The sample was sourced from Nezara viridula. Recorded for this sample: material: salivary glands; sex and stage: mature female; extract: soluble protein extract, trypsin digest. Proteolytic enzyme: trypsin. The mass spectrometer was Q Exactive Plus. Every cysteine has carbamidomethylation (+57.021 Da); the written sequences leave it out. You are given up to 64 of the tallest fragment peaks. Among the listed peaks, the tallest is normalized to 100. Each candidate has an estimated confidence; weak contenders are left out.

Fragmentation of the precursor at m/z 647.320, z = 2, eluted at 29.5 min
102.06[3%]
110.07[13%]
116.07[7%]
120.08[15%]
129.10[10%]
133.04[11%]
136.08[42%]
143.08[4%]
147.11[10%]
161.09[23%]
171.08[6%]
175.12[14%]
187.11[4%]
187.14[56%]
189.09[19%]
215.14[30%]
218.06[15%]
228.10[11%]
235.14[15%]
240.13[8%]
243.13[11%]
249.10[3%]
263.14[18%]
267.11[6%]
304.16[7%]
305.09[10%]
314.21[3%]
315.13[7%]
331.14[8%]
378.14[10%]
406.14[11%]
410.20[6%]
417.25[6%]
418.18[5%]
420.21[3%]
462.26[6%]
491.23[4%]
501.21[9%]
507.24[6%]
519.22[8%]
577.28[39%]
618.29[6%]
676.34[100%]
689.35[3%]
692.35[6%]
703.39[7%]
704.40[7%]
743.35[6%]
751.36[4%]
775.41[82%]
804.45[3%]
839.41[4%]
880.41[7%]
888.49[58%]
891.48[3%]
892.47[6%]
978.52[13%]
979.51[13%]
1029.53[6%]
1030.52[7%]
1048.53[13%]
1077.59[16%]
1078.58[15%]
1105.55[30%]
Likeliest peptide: TSGCLVVCIER
Est. probability: 99%
Mods: only the fixed ones
Calculated monoisotopic mass: 1292.6217 Da
Backbone bonds with an ion: 9 of 10
From protein: Uncharacterized protein (NEZAVI_LOCUS849, A0A9P0E6S1)
Species: Nezara viridula
Measured neutral mass: 1292.625 Da
What each peak is: 175.12 is y1+ | 304.16 is y2+ | 417.25 is y3+ | 577.28 is y4+ | 676.34 is y5+ | 775.41 is y6+ | 888.49 is y7+ | 1048.53 is y8+ | 1105.55 is y9+ | 189.09 is b2+ | 406.14 is b4+ | 519.22 is b5+ | 618.29 is b6+ | 1030.52 is y8-H2O+ | 171.08 is b2-H2O+ | 228.10 is b3-H2O+ | 501.21 is b5-H2O+ | 161.09 is a2+ | 378.14 is a4+ | 491.23 is a5+ | 215.14 is int. IE-CO | 218.06 is int. GC | 243.13 is int. IE | 305.09 is int. SGC | 331.14 is int. GCL | 102.06 is Imm-E | 133.04 is Imm-C(cam)
Looks chimeric with: LREETNTTIEMLSEGSK [z=3] - 147.11 is y1+ | 420.21 is y4+ | 507.24 is y5+ | 751.36 is y7+ | 880.41 is y8+